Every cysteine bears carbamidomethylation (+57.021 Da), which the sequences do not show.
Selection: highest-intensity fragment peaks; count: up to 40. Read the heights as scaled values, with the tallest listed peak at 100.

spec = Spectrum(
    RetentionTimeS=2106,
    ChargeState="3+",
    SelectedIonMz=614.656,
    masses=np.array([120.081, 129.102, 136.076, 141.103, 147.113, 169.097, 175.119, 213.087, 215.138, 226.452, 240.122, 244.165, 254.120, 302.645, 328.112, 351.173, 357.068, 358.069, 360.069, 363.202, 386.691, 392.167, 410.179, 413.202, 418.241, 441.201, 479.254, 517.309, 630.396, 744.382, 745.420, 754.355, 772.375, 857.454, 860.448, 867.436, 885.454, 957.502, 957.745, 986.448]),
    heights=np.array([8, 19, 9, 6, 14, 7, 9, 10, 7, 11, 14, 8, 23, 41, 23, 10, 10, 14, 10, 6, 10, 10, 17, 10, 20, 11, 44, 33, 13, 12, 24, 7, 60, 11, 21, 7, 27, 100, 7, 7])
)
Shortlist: {"HGNTPPPALPDDIVAATR": "99%"}
Bond coverage: 12 of 17 | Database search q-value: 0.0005 | Observed mass: 1840.946 Da | Residues the ladder does not order: H1-T4, A15-T17
Fragment matches:
- 175.119: y1
- 418.241: y4
- 517.309: y5
- 630.396: y6
- 745.420: y7
- 860.448: y8
- 957.502: y9
- 479.254: y9^2
- 410.179: b4
- 254.120: b5^2
- 302.645: b6^2
- 351.173: b7^2
- 772.375: b8
- 386.691: b8^2
- 885.454: b9
- 392.167: b4-H2O
- 744.382: a8
- 141.103: internal-PA-CO
- 169.097: internal-PA
- 213.087: internal-PD
- 328.112: internal-PDD
- 363.202: internal-PPPA
- 441.201: internal-LPDD

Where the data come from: Experimental condition: organism: Mycobacterium smegmatis; material: cell lysate immunoprecipitate; treatment: anti-FLAG pull-down; time: 12 h growth. The digestion used trypsin. Instrument and fragmentation method: orbitrap, HCD.